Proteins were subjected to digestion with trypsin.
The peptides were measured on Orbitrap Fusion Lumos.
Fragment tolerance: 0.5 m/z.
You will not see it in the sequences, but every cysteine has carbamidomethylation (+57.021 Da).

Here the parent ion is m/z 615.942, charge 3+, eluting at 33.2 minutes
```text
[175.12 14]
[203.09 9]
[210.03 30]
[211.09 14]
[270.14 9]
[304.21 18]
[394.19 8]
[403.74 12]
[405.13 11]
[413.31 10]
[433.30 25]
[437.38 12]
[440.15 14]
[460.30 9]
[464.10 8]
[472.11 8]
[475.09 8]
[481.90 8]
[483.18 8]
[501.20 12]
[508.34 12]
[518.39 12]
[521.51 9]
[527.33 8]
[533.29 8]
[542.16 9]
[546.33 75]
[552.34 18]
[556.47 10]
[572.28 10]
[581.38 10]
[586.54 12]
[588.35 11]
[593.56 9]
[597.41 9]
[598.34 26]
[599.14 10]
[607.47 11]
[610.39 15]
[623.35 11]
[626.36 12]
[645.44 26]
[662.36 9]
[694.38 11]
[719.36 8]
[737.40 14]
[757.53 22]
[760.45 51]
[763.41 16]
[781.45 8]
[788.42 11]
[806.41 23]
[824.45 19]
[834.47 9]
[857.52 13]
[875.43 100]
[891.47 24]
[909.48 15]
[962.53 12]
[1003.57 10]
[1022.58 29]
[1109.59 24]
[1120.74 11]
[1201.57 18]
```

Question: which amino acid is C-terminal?
Arginine [R].

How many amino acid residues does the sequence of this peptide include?
16 amino acid residues.

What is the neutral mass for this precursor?
1844.804 Da [(m/z − 1.00728) × 3].

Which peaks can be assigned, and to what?
175.12 [y1 +R]; 304.21 [y2 +E]; 433.30 [y3 +E]; 546.33 [y4 +L]; 645.44 [y5 +V]; 760.45 [y6 +D]; 875.43 [y7 +D]; 1022.58 [y8 +F]; 1109.59 [y9 +S]; 203.09 [b2 +TT]; 437.38 [b4 +AY]; 552.34 [b5 +D]; 737.40 [b7 +GQ]; 824.45 [b8 +S]; 1201.57 [b11 +FDD]; 857.52 [y7-18]; 719.36 [b7-18]; 806.41 [b8-18]; 403.74 [b8-18^2]; 581.38 [a6]

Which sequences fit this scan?
TTAYDGQSFDDVLEER
Confidence: 99%
Alternative assignments: none close

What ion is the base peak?
At m/z 875.43: y7, corresponding to the last 7 residues (DDVLEER), charge 1+.

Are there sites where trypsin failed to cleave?
Missed sites: 0.

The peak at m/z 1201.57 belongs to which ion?
m/z 1201.57 represents b11, namely the first 11 residues (TTAYDGQSFDD), charge 1+.

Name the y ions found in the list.
y1, y2, y3, y4, y5, y6, y7, y8 and y9.